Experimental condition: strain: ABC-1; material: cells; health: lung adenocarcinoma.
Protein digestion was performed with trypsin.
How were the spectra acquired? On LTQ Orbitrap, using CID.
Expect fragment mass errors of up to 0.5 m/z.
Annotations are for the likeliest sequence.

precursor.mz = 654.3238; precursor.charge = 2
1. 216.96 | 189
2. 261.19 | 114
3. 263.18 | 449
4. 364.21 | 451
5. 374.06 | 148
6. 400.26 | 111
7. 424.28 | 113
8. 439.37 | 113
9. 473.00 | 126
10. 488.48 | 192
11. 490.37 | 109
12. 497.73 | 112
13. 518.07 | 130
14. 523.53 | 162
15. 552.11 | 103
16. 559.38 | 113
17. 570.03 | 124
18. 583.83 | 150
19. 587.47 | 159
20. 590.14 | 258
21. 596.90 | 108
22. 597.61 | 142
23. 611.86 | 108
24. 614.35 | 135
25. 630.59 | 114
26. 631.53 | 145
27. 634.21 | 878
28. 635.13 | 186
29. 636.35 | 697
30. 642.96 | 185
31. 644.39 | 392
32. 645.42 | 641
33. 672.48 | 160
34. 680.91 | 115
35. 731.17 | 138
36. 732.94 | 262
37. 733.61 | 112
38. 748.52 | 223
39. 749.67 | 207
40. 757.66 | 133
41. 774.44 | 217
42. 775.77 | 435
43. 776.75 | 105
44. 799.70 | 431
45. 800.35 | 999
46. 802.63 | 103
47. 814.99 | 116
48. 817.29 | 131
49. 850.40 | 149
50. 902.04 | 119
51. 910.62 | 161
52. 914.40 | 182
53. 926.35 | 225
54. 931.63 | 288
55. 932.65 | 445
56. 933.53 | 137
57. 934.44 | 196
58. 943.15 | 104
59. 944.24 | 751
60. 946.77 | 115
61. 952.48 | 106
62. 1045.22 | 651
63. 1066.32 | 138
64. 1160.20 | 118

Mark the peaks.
{"y2": 263.18, "y3": 364.21, "b5": 488.48, "b6": 559.38, "b9": 774.44, "parent-H2O++": 645.42}

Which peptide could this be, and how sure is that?
1. SVGMIAGGTGITPM(+15.99): confident, 98%

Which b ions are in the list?
b5, b6 and b9.

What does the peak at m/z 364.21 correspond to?
You are looking at y3 at m/z 364.21, which corresponds to the last 3 residues (TPM), charge 1+.

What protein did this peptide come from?
NADH-cytochrome b5 reductase 3 (CYB5R3, P00387), residues 174 to 187.